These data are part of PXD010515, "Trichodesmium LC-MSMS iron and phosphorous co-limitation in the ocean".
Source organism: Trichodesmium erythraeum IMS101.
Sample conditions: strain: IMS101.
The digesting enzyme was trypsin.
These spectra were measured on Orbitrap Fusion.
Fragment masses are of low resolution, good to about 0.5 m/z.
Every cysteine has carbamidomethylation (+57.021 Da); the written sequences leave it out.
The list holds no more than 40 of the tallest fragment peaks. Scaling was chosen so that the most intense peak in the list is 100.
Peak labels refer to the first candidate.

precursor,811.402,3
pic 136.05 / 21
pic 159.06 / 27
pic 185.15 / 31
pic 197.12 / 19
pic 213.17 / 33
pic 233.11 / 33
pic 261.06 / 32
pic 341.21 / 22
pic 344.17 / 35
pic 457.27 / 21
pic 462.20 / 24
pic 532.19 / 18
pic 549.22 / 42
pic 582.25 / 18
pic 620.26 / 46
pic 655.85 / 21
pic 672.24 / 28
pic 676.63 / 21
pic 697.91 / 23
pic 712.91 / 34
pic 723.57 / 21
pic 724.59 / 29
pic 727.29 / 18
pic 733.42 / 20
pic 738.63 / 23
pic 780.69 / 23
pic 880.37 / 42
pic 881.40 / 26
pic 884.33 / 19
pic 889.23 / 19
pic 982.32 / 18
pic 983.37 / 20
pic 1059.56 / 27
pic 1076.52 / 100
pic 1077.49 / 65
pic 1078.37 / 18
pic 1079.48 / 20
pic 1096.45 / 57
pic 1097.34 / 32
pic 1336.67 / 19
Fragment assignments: 136.05 imm. Y, 185.15 a(2), 213.17 b(2), 261.06 y(2), 344.17 b(3), 462.20 y(4), 532.19 y(5)-NH3, 549.22 y(5), 620.26 y(6), 727.29 b(14)++, 733.42 y(7), 880.37 y(8), 881.40 y(8) isotope, 982.32 b(10), 1059.56 y(10)-NH3, 1076.52 y(10), 1077.49 y(10) isotope, 1079.48 b(11)-NH3, 1096.45 b(11), 1097.34 b(11) isotope, 1336.67 y(12)
Best hit: VLMGPSGPQDNPYPVFLASSNNK
Reliability: secure, 99%
Also possible: n/a
Modifications: none; Chemical formula: C108H166N28O34S; Calculated monoisotopic mass: 2431.1842 Da; Matched intensity: 62%; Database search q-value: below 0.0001; Protein: NAD kinase (nadK, Q114P4); Position in protein: 35-57; Organism: Trichodesmium erythraeum